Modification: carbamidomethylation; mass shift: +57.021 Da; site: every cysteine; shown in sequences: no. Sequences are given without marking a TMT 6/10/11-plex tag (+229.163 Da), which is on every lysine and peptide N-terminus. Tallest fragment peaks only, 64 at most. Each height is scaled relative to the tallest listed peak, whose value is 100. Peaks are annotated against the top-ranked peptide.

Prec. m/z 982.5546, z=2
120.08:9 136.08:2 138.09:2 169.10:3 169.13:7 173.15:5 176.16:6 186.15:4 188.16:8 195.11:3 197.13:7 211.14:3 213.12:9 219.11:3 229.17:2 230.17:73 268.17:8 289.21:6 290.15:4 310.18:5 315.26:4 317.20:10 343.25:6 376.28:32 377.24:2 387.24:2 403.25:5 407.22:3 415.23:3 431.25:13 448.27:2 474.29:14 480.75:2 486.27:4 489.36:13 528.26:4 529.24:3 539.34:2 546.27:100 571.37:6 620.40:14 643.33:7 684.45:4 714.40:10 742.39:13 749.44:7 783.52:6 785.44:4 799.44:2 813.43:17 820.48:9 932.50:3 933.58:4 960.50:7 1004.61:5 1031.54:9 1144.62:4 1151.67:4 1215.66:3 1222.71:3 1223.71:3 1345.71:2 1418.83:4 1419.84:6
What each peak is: immonium F 120.08; int PV-CO 169.13; int PV 197.13; int AF 219.11; tag ion 230.17; int PVA 268.17; a1 289.21; int AFA 290.15; b1 317.20; y1 376.28; a2 403.25; b2 431.25; int PVAFA 486.27; y2 489.36; b3-H2O 528.26; b3-NH3 529.24; b3 546.27; y3 620.40; b4 643.33; a5 714.40; b5 742.39; y4 749.44; a6 785.44; b6 813.43; y5 820.48; a7 932.50; b7 960.50; y7 1004.61; b8 1031.54; b9 1144.62; y8 1151.67; b10 1215.66; y9 1222.71; y9 M+1 1223.71; y11 1418.83; y11 M+1 1419.84
Candidate peptides:
* SNDPVAFALAEMLK (99%)
Mods: only the fixed ones
Bonds covered: 13 of 13
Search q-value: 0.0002
Neutral mass: 1963.095 Da
Order taken from the database: none

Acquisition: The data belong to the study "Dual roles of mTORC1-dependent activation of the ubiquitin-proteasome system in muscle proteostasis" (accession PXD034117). Sample species: Mus musculus. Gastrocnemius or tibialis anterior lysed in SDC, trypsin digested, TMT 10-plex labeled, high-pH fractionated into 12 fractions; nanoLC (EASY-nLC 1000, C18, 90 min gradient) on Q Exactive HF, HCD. Sample conditions: material: skeletal muscle. The protease used was trypsin. Which instrument? Q Exactive HF.